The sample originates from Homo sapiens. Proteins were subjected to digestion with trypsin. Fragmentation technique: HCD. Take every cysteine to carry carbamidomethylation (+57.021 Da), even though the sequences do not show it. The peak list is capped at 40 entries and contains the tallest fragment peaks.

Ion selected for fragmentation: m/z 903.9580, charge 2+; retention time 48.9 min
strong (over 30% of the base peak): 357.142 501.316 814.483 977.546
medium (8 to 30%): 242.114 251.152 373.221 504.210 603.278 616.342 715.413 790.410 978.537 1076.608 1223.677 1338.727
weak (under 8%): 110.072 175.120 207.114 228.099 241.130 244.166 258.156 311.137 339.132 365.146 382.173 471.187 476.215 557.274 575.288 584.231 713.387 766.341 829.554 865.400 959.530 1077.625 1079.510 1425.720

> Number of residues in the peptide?
Length: 16 residues.

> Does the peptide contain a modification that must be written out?
Yes, the peptide bears acetylation on the N-terminus.

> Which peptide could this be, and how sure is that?
* (ac)-ANPGSDFVYVVDTRPK (high, 99%)

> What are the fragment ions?
m/z 228.099: b2
m/z 242.114: int. PGS
m/z 244.166: y2
m/z 258.156: int. TR
m/z 357.142: int. PGSD
m/z 365.146: b4-NH3
m/z 382.173: b4
m/z 501.316: y4
m/z 504.210: int. PGSDF
m/z 584.231: b6
m/z 603.278: int. PGSDFV
m/z 616.342: y5
m/z 715.413: y6
m/z 790.410: y14^2
m/z 814.483: y7
m/z 959.530: y8-H2O
m/z 977.546: y8
m/z 1076.608: y9
m/z 1223.677: y10

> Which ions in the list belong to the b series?
b2, b4 and b6.

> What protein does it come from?
Phosphatidylinositol-3-phosphate phosphatase MTMR7 (MTMR7, Q9Y216), residues 229 to 244.

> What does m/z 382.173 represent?
The ion b4 gives the peak at m/z 382.173; it corresponds to the first 4 residues (ANPG), charge 1+.

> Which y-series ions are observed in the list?
y2, y4, y5, y6, y7, y8, y9, y10 and y14.